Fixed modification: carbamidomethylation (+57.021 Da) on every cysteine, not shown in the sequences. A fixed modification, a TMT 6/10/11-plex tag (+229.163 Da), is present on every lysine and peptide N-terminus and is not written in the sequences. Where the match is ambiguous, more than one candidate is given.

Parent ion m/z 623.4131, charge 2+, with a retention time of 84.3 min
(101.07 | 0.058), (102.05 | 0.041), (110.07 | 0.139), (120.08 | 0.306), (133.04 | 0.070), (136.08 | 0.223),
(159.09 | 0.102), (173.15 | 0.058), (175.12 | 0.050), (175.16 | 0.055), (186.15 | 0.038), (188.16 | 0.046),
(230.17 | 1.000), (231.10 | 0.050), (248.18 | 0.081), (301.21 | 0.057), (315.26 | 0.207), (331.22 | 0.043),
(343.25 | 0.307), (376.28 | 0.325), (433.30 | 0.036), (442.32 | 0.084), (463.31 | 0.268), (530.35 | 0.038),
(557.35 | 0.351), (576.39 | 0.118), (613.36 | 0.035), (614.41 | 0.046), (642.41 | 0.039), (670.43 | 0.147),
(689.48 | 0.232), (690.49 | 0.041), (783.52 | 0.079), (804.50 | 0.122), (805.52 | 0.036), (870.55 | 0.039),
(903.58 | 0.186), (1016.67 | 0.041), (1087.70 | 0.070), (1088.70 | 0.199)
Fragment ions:
230.17	whole tag
557.35	b3
376.28	y1
343.25	b1
463.31	y2
689.48	y4
315.26	a1
903.58	y6
670.43	b4
804.50	y5
576.39	y3
442.32	b2
783.52	b5
614.41	precursor-H2O^2+
870.55	b6
Best candidate: IVDLLSK (98%)
Elemental formula: C52[13C]8H106N10[15N]2O15
Calculated mass: 1244.8110 Da
Precursor error: +0.5 ppm
Intensity explained: 64%
Backbone bonds with an ion: 6 of 6
Precursor neutral mass: 1244.812 Da

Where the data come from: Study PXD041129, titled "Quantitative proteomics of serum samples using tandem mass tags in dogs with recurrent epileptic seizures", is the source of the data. Source species: Canis lupus. Serum proteins reduced, alkylated, acetone precipitated, trypsin digested, TMT six-plex labeled, combined with internal standard pool; nanoLC C18 120 min gradient, Q Exactive Plus DDA Top8. Sample details: material: serum. The peptides result from digestion with trypsin.